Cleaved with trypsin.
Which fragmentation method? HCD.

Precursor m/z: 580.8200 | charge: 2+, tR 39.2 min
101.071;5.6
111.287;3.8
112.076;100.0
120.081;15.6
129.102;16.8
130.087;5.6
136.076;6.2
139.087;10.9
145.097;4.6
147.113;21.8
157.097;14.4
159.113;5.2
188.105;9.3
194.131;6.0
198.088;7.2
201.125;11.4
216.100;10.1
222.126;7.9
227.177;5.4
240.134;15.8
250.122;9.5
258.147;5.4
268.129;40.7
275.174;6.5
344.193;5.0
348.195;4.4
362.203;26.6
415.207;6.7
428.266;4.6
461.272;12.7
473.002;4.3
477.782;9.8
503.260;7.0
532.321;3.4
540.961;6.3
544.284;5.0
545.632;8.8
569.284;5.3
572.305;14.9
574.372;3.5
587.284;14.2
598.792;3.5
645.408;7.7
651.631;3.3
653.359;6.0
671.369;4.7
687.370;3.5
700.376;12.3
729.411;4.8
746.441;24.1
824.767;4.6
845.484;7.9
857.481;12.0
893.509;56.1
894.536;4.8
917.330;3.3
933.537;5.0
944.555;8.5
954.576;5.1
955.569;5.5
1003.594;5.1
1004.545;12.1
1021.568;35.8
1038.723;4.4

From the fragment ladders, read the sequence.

Precursor (2+) at m/z 580.8200: neutral mass 1159.625 Da.

y ladder from the C-terminus, baseline water + proton = 19.018:
y1 147.113: +128.095 = K
y2 275.174: +128.061 = Q
y3 362.203: +87.029 = S
y4 461.272: +99.069 = V
y ion 746.441: +285.169 = residues not identified by this step
y ion 893.509: +147.068 = F
y ion 1021.568: +128.059 = Q
From the last y ion to the intact peptide (MH+): 139.06 = P with the terminal +42.01

b series, reading in from the N-terminus, initial value a proton (1.007):
b ion 268.129: +267.122 = residues not identified by this step
b ion 587.284: +319.155 = possibly R + Y

Joining the ladders at b 587.284 and y 746.441: 172.08 = possibly A + T
Joining the ladders at b 587.284 and y 461.272: 113.08 = L/I

So far the sequence reads [Acetyl]-PQF<gap 172.08>LVSQK, with masses in place of the unread parts. L = Leu or Ile.

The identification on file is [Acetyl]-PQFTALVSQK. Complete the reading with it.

TA weighs 172.085, for the gap of 172.08.
The whole peptide comes to 1159.624 Da, against 1159.625 measured.

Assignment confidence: almost certain, 99%
Assigned peaks:
- imm Q, 101.07
- a(1), 112.08
- imm F, 120.08
- y(1)-H2O, 129.10
- y(1)-NH3, 130.09
- y(1), 147.11
- internal-SQ-CO, 188.11
- internal-SQ-H2O, 198.09
- internal-SQ, 216.10
- a(2), 240.13
- b(2)-H2O, 250.12
- y(2)-NH3, 258.15
- b(2), 268.13
- y(2), 275.17
- y(3)-H2O, 344.19
- y(3), 362.20
- y(4), 461.27
- precursor-NH3++, 572.31
- b(5), 587.28
- y(7)-NH3, 729.41
- y(7), 746.44
- y(8), 893.51
- y(9)-NH3, 1004.55
- y(9), 1021.57